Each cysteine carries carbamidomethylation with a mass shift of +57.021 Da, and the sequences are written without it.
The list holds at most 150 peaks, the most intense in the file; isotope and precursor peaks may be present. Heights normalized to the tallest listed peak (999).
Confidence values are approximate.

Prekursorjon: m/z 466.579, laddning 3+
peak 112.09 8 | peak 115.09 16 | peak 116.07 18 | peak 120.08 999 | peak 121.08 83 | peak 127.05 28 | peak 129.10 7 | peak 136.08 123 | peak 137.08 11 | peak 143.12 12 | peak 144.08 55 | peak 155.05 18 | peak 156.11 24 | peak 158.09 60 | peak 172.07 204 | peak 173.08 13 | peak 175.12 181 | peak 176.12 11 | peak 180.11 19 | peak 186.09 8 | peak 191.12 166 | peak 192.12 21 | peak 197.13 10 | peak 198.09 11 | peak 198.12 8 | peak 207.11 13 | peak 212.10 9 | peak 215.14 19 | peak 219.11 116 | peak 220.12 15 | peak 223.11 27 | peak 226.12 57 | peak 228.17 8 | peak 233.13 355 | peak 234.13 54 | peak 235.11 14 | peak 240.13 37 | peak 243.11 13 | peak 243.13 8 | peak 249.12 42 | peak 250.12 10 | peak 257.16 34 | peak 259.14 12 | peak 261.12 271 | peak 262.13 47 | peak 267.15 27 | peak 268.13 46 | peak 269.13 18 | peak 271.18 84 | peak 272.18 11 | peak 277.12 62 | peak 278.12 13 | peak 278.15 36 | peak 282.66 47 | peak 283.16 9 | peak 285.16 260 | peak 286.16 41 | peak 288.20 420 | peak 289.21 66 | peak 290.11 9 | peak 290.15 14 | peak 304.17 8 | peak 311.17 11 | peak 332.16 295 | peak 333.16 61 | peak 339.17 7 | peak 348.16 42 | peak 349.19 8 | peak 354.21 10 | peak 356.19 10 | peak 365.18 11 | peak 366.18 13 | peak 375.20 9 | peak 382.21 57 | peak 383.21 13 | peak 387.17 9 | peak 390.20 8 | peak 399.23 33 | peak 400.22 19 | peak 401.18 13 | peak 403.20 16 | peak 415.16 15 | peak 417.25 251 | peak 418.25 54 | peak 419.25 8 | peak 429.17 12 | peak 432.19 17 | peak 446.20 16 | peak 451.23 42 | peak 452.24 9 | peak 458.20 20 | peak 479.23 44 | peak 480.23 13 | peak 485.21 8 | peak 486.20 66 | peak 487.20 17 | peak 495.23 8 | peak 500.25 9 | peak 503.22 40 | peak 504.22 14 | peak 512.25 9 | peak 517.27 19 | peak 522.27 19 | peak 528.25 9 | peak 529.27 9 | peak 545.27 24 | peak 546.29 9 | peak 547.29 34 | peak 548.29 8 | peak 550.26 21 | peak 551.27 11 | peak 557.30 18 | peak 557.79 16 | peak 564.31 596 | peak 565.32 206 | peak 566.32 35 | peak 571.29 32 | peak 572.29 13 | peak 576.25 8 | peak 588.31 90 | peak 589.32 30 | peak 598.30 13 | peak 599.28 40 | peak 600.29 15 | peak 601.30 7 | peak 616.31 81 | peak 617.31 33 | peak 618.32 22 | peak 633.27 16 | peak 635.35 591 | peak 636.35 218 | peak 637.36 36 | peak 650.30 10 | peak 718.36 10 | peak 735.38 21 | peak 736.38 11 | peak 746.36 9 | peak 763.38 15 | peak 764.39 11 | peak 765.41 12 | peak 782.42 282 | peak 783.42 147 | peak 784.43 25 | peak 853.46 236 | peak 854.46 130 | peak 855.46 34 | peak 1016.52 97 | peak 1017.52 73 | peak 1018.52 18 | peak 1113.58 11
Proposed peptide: NGIPYAFAFELR
How sure: 0.99
Also possible: none
Modifications: none
Formula: C67H96N16O17
Calculated monoisotopic mass: 1396.7139 Da
Matched intensity: 90%
Bonds covered: 10 of 11
From protein: Carboxypeptidase A6 (CPA6, Q8N4T0)
Taxon: Homo sapiens
Precursor neutral mass: 1396.715 Da
Annotation: imm R-NH3 (112.09); imm F (120.08); imm F iso1 (121.08); imm Y (136.08); imm Y iso1 (137.08); a2 (144.08); b2-NH3 (155.05); y1-NH3 (158.09); b2 (172.07); b2 iso1 (173.08); y1 (175.12); y1 iso1 (176.12); internal-AF-CO (191.12); internal-AF-CO iso1 (192.12); internal-YA-CO (207.11); internal-EL-CO (215.14); internal-AF (219.11); internal-AF iso1 (220.12); internal-PY-CO (233.13); internal-PY-CO iso1 (234.13); internal-YA (235.11); internal-EL (243.13); internal-FE-CO (249.12); a3 (257.16); internal-PY (261.12); internal-PY iso1 (262.13); b3-H2O (267.15); b3-NH3 (268.13); y2-NH3 (271.18); y2-NH3 iso1 (272.18); internal-FE (277.12); internal-FE iso1 (278.12); y4++ (282.66); y4++ iso1 (283.16); b3 (285.16); b3 iso1 (286.16); y2 (288.20); y2 iso1 (289.21); internal-AFA (290.15); internal-PYA (332.16); internal-PYA iso1 (333.16); internal-AFE (348.16); a4 (354.21); b4-NH3 (365.18); internal-FAF (366.18); b4 (382.21); b4 iso1 (383.21); internal-FEL (390.20); y3-H2O (399.23); y3-NH3 (400.22); y3 (417.25); y3 iso1 (418.25); y3 iso2 (419.25); internal-PYAF (479.23); internal-PYAF iso1 (480.23); internal-FAFE (495.23); y8-NH3++ (500.25); a5 (517.27); b5-NH3 (528.25); b5 (545.27); y4-NH3 (547.29); y4-NH3 iso1 (548.29); internal-PYAFA (550.26); internal-PYAFA iso1 (551.27); y9++ (557.30); y9++ iso1 (557.79); y4 (564.31); y4 iso1 (565.32); y4 iso2 (566.32); a6 (588.31); a6 iso1 (589.32); b6-H2O (598.30); b6-NH3 (599.28); b6-NH3 iso1 (600.29); b6-NH3 iso2 (601.30); b6 (616.31); b6 iso1 (617.31); b6 iso2 (618.32); y5 (635.35); y5 iso1 (636.35); y5 iso2 (637.36); a7 (735.38); a7 iso1 (736.38); b7-NH3 (746.36); b7 (763.38); b7 iso1 (764.39); y6 (782.42); y6 iso1 (783.42); y6 iso2 (784.43); y7 (853.46); y7 iso1 (854.46); y7 iso2 (855.46); y8 (1016.52); y8 iso1 (1017.52); y8 iso2 (1018.52); y9 (1113.58)

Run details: Taxon: Homo sapiens. Enzyme: trypsin. Precursor fragmentation: HCD.